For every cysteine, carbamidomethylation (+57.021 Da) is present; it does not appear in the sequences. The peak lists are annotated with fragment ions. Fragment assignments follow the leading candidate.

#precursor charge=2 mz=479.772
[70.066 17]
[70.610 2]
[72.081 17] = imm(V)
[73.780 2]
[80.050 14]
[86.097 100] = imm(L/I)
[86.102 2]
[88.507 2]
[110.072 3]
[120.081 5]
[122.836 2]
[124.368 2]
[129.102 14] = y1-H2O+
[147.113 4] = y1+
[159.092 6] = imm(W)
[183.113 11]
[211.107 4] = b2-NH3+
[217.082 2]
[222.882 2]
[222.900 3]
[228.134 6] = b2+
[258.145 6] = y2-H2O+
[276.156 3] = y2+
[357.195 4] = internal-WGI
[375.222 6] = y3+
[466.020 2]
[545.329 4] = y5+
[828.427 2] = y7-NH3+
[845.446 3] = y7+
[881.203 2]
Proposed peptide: LNWGIVEK [0.99]
Formula: C45H71N11O12
Cleavages seen: 6 of 7
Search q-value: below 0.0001
Protein's organism: Nitrososphaera viennensis
Residues whose order the peaks leave open: G4-I5

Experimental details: organism=Nitrososphaera viennensis EN76. Sample conditions: strain: EN76; material: cells; treatment: copper limitation (TETA chelator); time: 13 days; extract: TRIzol protein extract. The enzyme used for digestion was trypsin. Acquisition was done on Q Exactive Plus. These are deconvoluted peaks, so an ion of higher charge, the precursor included, can appear at its 1+ m/z.